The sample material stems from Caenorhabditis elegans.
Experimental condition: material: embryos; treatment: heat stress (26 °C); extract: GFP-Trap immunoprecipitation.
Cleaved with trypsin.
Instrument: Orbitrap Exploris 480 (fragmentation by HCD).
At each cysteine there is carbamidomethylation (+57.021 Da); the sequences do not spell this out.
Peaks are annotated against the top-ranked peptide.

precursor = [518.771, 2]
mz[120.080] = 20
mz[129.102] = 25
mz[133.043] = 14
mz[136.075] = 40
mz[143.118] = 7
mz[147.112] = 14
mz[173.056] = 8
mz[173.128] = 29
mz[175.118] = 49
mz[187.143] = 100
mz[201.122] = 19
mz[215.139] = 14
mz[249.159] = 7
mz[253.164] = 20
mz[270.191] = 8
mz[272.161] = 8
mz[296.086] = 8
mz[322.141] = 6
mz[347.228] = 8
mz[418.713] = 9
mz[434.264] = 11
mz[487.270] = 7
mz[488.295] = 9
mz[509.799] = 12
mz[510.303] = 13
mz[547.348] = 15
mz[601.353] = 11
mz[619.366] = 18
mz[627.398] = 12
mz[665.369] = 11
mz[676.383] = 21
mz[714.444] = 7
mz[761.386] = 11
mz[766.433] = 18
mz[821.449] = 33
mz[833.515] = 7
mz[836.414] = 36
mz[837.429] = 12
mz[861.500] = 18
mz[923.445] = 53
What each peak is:
y1: 147.112
y3: 347.228
y4: 434.264
y5: 547.348
y6: 676.383
y7: 836.414
y7++: 418.713
y8: 923.445
b2: 201.122
y1-H2O: 129.102
a2: 173.128
immonium C(cam): 133.043
Shortlist:
  LSCELSSLK (prob. 99%)
PTMs: only the fixed ones | Monoisotopic mass: 1035.5270 Da | Measured neutral mass: 1035.527 Da | Residues whose order the peaks leave open: S7-L8